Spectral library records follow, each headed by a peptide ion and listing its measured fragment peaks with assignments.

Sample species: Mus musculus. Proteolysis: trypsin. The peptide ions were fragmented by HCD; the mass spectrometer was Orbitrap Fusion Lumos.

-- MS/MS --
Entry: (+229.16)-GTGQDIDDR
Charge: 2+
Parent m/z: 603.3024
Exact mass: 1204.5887
mass/charge	RelativeIntensity	label
147.113	0.06
158.092	0.12	y1-NH3
175.119	0.71	y1
178.306	0.17
230.170	0.39	cleaved tag
273.119	0.13	y2-NH3
274.187	0.10
288.204	0.05
290.145	1.00	y2
344.213	0.08
358.229	0.07
388.239	0.10	b2
405.173	0.05	y3
445.261	0.06	b3
447.257	0.07
483.249	0.13
491.054	0.05
518.255	0.21	y4
545.324	0.11	a4
547.340	0.05
573.319	0.19	b4
575.251	0.09
616.360	0.06
671.319	0.06	b5-NH3
688.345	0.66	b5
736.385	0.06
746.375	0.07
818.365	0.09	y7
843.488	0.06
916.455	0.45	b7
932.398	0.05
946.450	0.05
976.425	0.06
1031.484	0.18	b8
1045.972	0.05
1047.468	0.05
1048.390	0.05
1048.463	0.29
1050.470	0.24
1051.473	0.27
How sure: almost certain

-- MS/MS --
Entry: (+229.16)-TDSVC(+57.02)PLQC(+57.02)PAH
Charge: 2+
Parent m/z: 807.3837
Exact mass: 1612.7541
mass/charge	RelativeIntensity	label
110.071	0.07	imm(H)
133.043	0.07	imm(C(cam))
156.077	0.68	y1
178.311	0.10
183.149	0.08	int. PL-CO
211.144	0.05	int. PL
227.114	0.18	y2
230.170	0.22	cleaved tag
237.098	0.05
289.096	0.05	int. QC(+57.02)
324.166	0.32	y3
329.128	0.15	int. C(+57.02)PA
331.217	0.07	b1
339.202	0.12	int. PLQ
371.174	0.10	int. C(+57.02)PL
446.245	0.31	b2
466.187	0.05	y4-H2O
474.240	0.06
484.197	0.07	y4
533.276	0.40	b3
561.283	0.05
575.286	0.08
604.349	0.21	a4
614.333	0.07	b4-H2O
632.344	0.52	b4
648.340	0.08
658.326	0.05
676.333	0.10
701.368	0.19
754.429	0.05
764.380	0.33	a5
792.375	1.00	b5
889.427	0.06	b6
974.516	0.19	a7
1002.511	0.27	b7
1019.536	0.11
1102.575	0.06	a8
1130.570	0.14	b8
1262.603	0.06	a9
1290.600	0.05	b9
How sure: almost certain